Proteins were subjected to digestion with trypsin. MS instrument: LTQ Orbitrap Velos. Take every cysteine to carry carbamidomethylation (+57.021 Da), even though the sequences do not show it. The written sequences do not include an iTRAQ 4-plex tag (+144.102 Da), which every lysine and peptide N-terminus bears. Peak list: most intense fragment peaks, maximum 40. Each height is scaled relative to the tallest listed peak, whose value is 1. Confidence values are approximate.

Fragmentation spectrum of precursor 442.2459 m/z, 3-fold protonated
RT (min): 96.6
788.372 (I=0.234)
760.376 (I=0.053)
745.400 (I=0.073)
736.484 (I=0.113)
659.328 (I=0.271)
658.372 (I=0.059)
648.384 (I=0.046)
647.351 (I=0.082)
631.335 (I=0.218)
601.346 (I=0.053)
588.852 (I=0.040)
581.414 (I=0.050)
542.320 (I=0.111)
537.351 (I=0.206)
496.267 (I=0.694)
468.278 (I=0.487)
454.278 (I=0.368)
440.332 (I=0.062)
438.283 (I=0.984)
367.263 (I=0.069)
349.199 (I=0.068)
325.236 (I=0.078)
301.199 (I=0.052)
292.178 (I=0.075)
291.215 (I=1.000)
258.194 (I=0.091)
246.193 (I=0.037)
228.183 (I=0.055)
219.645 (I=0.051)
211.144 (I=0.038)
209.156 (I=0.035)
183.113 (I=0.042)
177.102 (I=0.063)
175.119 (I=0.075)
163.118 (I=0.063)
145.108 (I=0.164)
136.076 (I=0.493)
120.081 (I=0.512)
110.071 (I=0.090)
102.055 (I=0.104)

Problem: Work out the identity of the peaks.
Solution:
  291.215 y1 +K
  438.283 y2 +F
  219.645 y2^2
  537.351 y3 +V
  292.178 b1 +F
  349.199 b2 +G
  496.267 b3 +F
  659.328 b4 +Y
  788.372 b5 +E
  648.384 y4-18
  631.335 a4
  760.376 a5
  102.055 imm(E)
  120.081 imm(F)
  136.076 imm(Y)
  145.108 tag ion

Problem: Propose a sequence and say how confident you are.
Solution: FGFYEVFK [0.99]

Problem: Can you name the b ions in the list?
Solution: b1, b2, b3, b4 and b5.

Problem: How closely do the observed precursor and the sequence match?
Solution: The expected m/z is 442.2442, making the error +3.9 ppm.

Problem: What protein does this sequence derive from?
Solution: Solute carrier family 25 member 3 (SLC25A3, Q00325), residues 138 to 145.

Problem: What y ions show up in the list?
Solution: y1, y2 and y3.